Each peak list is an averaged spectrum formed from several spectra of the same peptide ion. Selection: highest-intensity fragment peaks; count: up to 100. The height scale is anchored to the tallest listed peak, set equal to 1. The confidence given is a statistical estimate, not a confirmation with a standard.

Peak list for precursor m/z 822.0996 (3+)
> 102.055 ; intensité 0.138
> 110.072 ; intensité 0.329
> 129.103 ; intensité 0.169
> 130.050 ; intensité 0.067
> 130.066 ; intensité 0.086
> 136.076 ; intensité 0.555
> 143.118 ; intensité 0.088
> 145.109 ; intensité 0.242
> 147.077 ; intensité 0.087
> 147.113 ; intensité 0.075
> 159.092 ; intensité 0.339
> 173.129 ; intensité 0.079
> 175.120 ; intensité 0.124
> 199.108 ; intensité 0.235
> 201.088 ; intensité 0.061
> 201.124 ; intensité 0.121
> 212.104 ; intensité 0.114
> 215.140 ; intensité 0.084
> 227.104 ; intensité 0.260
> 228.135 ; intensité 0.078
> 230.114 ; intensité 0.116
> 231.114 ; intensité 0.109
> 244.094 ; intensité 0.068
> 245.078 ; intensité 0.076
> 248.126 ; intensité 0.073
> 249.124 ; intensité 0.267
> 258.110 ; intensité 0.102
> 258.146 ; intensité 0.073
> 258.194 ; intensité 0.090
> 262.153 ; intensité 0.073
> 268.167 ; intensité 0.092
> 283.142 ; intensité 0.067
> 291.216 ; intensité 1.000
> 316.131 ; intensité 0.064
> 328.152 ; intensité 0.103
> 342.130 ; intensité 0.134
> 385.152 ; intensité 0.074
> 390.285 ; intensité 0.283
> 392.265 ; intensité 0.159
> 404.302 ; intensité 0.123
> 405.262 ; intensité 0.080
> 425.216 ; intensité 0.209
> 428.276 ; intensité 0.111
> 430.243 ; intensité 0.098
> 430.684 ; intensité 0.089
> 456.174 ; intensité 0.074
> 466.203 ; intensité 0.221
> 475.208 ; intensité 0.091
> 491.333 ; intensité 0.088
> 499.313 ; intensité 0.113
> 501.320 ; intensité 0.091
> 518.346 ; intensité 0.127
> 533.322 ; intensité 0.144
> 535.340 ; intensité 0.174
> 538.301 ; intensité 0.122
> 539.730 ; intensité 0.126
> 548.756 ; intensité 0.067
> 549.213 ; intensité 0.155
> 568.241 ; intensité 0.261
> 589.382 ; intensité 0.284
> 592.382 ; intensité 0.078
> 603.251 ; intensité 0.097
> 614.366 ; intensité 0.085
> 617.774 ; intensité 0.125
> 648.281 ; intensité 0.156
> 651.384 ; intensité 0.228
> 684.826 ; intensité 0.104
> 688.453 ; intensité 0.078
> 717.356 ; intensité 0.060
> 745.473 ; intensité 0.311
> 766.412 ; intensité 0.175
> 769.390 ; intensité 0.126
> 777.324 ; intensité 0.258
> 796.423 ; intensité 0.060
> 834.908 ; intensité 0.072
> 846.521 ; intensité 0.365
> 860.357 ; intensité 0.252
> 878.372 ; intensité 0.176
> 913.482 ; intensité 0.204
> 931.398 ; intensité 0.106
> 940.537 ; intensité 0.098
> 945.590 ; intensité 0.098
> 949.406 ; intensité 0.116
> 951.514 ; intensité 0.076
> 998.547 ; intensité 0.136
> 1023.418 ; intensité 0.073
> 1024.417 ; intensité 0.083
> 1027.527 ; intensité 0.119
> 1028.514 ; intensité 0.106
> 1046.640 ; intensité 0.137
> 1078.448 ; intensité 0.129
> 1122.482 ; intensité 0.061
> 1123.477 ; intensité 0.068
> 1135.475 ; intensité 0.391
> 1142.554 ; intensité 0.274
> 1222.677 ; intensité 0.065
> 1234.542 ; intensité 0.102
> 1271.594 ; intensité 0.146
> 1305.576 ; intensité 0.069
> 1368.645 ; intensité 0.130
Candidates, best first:
1. [iTRAQ4plex]-C[Carbamidomethyl]EDVETAEGVALTVTGVAQVK[iTRAQ4plex] [confident]
Chemical formula: C99[13C]6H178N26[15N]2O37S; Theoretical neutral mass: 2463.2770 Da; Stretches of unproven order: C1-D3
Assignments:
291.216 → y1
390.285 → y2
518.346 → y3
589.382 → y4
688.453 → y5
745.473 → y6
846.521 → y7
945.590 → y8
1046.640 → y9
549.213 → b3
648.281 → b4
777.324 → b5
878.372 → b6
949.406 → b7
1078.448 → b8
1135.475 → b9
1234.542 → b10
1305.576 → b11
501.320 → y3-NH3
860.357 → b6-H2O
931.398 → b7-H2O
228.135 → int(GVA)
258.110 → int(AEG)
258.146 → int(VTG)
102.055 → Imm-E
145.109 → whole tag

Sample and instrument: The origin of the sample is Plasmodium falciparum. Which fragmentation method? HCD.